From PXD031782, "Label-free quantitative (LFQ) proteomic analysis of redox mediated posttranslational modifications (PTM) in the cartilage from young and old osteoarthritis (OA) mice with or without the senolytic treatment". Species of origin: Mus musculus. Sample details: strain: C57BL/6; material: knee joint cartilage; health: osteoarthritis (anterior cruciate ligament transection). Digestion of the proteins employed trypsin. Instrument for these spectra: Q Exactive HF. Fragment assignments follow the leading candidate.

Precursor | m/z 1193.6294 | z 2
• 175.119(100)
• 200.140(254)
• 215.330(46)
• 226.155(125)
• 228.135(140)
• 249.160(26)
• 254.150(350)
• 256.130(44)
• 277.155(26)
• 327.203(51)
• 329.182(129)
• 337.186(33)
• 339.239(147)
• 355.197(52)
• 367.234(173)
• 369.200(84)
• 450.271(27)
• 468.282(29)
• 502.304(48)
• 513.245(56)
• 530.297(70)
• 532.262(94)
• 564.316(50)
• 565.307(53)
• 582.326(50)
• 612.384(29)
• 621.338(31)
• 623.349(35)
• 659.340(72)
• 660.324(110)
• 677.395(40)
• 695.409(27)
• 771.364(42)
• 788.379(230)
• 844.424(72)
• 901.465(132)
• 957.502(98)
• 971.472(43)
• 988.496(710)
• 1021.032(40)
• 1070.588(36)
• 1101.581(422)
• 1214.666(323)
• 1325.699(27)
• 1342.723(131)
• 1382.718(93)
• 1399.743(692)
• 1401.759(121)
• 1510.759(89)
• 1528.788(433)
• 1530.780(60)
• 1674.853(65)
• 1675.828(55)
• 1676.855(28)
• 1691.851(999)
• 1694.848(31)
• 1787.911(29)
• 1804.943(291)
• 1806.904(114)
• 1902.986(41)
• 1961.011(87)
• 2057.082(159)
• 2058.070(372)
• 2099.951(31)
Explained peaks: 175.12 -> y1, 369.20 -> y3, 532.26 -> y4, 660.32 -> y5, 788.38 -> y6, 901.47 -> y7, 988.50 -> y8, 1101.58 -> y9, 1214.67 -> y10, 1342.72 -> y11, 1399.74 -> y12, 1528.79 -> y13, 1691.85 -> y14, 1804.94 -> y15, 1961.01 -> y17, 2058.07 -> y18, 228.14 -> b2, 329.18 -> b3, 582.33 -> b6, 695.41 -> b7, 971.47 -> y8-NH3, 1325.70 -> y11-NH3, 1382.72 -> y12-NH3, 1787.91 -> y15-NH3, 1021.03 -> y18-NH3(2+), 564.32 -> b6-H2O, 677.40 -> b7-H2O, 2057.08 -> b19-H2O, 200.14 -> a2, 249.16 -> IY-CO internal, 254.15 -> PGV internal, 256.13 -> TPG internal, 277.16 -> IY internal, 355.20 -> TPGV internal, 367.23 -> PGVI internal, 530.30 -> PGVIY internal, 659.34 -> PGVIYE internal
Rank 1: [Carbamidomethyl]-GLTPGVIYEGQLISIQQYGHR, uncertain, 50% or something unlisted, uncertain, 50%